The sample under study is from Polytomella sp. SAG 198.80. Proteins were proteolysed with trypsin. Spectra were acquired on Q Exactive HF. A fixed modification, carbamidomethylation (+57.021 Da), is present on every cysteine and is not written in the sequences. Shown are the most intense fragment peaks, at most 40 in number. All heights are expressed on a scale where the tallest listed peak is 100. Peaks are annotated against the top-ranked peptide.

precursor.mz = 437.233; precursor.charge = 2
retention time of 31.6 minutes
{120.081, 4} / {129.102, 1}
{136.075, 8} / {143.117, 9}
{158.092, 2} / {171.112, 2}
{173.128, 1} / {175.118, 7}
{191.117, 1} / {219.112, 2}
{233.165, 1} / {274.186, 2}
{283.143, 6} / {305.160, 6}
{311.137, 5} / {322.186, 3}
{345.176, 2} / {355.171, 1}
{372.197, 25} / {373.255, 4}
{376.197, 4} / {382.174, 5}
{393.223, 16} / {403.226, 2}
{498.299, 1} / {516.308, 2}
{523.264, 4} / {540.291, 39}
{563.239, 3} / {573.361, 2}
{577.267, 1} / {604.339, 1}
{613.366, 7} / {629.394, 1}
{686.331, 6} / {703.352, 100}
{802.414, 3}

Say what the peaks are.
175.118 y1, 322.186 y2, 393.223 y3, 540.291 y4, 703.352 y5, 802.414 y6, 171.112 b2, 158.092 y1-NH3, 305.160 y2-NH3, 376.197 y3-NH3, 523.264 y4-NH3, 686.331 y5-NH3, 143.117 a2, 191.117 internal FA-CO, 219.112 internal FA, 283.143 internal YF-CO, 311.137 internal YF, 382.174 internal YFA, 120.081 imm. F, 136.075 imm. Y

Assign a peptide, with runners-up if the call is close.
AVYFAFR
Probability correct: 99%

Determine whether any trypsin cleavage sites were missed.
No missed sites.